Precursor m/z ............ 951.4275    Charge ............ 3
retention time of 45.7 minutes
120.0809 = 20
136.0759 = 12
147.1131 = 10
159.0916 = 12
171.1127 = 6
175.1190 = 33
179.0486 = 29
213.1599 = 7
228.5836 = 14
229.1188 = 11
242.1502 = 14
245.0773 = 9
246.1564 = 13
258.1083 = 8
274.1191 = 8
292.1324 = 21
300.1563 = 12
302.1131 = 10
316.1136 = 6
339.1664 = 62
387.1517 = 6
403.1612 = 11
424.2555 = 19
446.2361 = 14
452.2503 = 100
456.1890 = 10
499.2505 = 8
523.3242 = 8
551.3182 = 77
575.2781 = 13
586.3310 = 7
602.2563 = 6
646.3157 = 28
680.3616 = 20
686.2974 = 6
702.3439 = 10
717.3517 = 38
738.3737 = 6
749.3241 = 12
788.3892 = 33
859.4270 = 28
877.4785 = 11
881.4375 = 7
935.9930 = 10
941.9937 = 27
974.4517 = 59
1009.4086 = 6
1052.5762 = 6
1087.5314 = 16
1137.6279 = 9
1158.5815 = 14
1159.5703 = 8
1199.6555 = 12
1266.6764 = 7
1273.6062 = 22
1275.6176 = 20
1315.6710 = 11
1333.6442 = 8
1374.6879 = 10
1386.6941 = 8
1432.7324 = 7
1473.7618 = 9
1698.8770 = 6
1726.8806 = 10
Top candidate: DWTAQFMEAADEALDALDAAAAEAEAR [almost certain, 99%]
Theoretical neutral mass: 2851.2607 Da | Bonds covered: 18 of 26 | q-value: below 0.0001 | Order taken from the database: D1-W2, A4-Q5, M7-E8, A9-A13, A24-E25
Fragment ions:
120.0809 = 20 "immonium F"
136.0759 = 12 "?"
147.1131 = 10 "?"
159.0916 = 12 "immonium W"
171.1127 = 6 "?"
175.1190 = 33 "y1"
179.0486 = 29 "?"
213.1599 = 7 "?"
228.5836 = 14 "?"
229.1188 = 11 "?"
242.1502 = 14 "?"
245.0773 = 9 "?"
246.1564 = 13 "y2"
258.1083 = 8 "int. AAD"
274.1191 = 8 "a2"
292.1324 = 21 "?"
300.1563 = 12 "int. ALD"
302.1131 = 10 "b2"
316.1136 = 6 "int. ADE"
339.1664 = 62 "?"
387.1517 = 6 "int. EAAD"
403.1612 = 11 "b3"
424.2555 = 19 "?"
446.2361 = 14 "y4"
452.2503 = 100 "?"
456.1890 = 10 "b4-H2O"
499.2505 = 8 "?"
523.3242 = 8 "?"
551.3182 = 77 "?"
575.2781 = 13 "y5"
586.3310 = 7 "?"
602.2563 = 6 "b5"
646.3157 = 28 "y6"
680.3616 = 20 "?"
686.2974 = 6 "?"
702.3439 = 10 "?"
717.3517 = 38 "y7"
738.3737 = 6 "?"
749.3241 = 12 "b6"
788.3892 = 33 "y8"
859.4270 = 28 "y9"
877.4785 = 11 "?"
881.4375 = 7 "?"
935.9930 = 10 "?"
941.9937 = 27 "?"
974.4517 = 59 "y10"
1009.4086 = 6 "b8"
1052.5762 = 6 "?"
1087.5314 = 16 "y11"
1137.6279 = 9 "?"
1158.5815 = 14 "y12"
1159.5703 = 8 "?"
1199.6555 = 12 "?"
1266.6764 = 7 "?"
1273.6062 = 22 "y13"
1275.6176 = 20 "?"
1315.6710 = 11 "?"
1333.6442 = 8 "?"
1374.6879 = 10 "?"
1386.6941 = 8 "y14"
1432.7324 = 7 "?"
1473.7618 = 9 "?"
1698.8770 = 6 "?"
1726.8806 = 10 "?"

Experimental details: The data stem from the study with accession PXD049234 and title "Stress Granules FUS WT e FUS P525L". The sample was sourced from Homo sapiens. The sample: material: stress granule immunoprecipitate; genotype: FUS P525L; treatment: anti-GFP pull-down (GFP-G3BP1); stress: sodium arsenite 0.5 mM. Enzyme: trypsin. The mass spectrometer used was Orbitrap Exploris 480, with HCD as the fragmentation method.